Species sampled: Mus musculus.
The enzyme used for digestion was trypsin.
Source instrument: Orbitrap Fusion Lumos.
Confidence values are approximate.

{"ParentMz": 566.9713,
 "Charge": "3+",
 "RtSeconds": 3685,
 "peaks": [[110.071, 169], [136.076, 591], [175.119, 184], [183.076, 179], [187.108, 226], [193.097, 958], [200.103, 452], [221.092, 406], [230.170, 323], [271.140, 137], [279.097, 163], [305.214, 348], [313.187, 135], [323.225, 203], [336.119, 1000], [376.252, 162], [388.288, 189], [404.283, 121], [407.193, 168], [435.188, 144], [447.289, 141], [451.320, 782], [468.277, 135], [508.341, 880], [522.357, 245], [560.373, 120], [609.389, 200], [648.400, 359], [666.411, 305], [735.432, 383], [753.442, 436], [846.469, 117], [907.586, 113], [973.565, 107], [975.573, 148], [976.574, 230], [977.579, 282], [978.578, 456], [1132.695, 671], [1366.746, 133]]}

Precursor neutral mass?
Taking the proton mass 1.00728 off the m/z and then multiplying by 3 gives 1697.892 Da.

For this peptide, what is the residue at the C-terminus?
Lysine, i.e. K.

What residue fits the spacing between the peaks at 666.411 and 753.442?
The separation is 87.031, consistent with serine (S) at residue mass 87.032.

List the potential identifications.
{"GYDVIAQAQSGTGK(+304.21)": "firm, 99%"}

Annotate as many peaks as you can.
y1 +K(+304.21) 451.320, y2 +G 508.341, y3 +T 609.389, y4 +G 666.411, y5 +S 753.442, b2 +GY 221.092, b3 +D 336.119, b4 +V 435.188, y4-H2O 648.400, y5-H2O 735.432, a2 193.097, a4 407.193, int AQ 200.103, int AQA 271.140, int YD 279.097, int IAQ 313.187, imm. Y 136.076, tag ion 305.214

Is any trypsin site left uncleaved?
Count: 0.

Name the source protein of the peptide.
Eukaryotic initiation factor 4A-I (Eif4a1, P60843), residues 69 to 82 (other genes whose proteins hold it: 1).

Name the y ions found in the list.
y1, y2, y3, y4 and y5.

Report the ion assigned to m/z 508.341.
The peak at m/z 508.341 is the ion y2, which here means the last 2 residues (GK), charge 1+.